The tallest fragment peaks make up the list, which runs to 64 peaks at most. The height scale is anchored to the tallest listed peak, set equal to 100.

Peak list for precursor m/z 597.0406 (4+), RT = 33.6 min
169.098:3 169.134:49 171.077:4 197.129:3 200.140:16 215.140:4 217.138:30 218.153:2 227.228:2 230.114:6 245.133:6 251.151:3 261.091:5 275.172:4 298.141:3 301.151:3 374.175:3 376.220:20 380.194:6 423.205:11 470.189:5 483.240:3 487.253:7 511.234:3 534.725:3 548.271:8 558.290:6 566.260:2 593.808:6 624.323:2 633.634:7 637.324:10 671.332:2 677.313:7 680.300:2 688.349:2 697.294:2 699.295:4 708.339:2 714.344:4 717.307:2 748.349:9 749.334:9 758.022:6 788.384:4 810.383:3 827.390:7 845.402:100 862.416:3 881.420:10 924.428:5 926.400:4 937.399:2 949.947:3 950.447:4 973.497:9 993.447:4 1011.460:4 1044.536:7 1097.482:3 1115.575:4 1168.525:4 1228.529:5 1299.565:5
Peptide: LMELHGEGGSTSAAAKPAEGDTGAK - 99%
Elemental formula: C98H161N29O38S
Monoisotopic mass: 2384.1278 Da
Mass error: +2.3 ppm
Intensity explained: 74%
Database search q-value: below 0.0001
Protein's organism: Danio rerio
Observed mass: 2384.133 Da
Explained peaks:
m/z 169.098: internal PA
m/z 200.140: y2-H2O
m/z 217.138: a2
m/z 218.153: y2
m/z 230.114: internal SAA
m/z 245.133: b2
m/z 251.151: internal LH
m/z 261.091: internal ME
m/z 275.172: y3
m/z 298.141: internal PAE
m/z 301.151: internal SAAA
m/z 374.175: b3
m/z 376.220: y4
m/z 380.194: internal ELH
m/z 423.205: y9(2+)
m/z 470.189: internal PAEGD
m/z 511.234: internal MELH
m/z 548.271: y6
m/z 558.290: y12(2+)
m/z 593.808: y13(2+)
m/z 624.323: b5
m/z 633.634: y21(3+)
m/z 637.324: y14(2+)
m/z 671.332: y22(3+)
m/z 677.313: y7
m/z 714.344: y23(3+)
m/z 748.349: y8
m/z 758.022: y24(3+)
m/z 788.384: y18(2+)
m/z 810.383: b7
m/z 827.390: y9-H2O
m/z 845.402: y9
m/z 881.420: y20(2+)
m/z 924.428: b9
m/z 949.947: y21(2+)
m/z 950.447: y21(2+) 13C
m/z 973.497: y10
m/z 993.447: b10-H2O
m/z 1011.460: b10
m/z 1044.536: y11
m/z 1115.575: y12

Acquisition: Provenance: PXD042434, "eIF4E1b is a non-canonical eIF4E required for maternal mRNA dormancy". The specimen is from Danio rerio. Digestion: trypsin. Peptide fragmentation: HCD.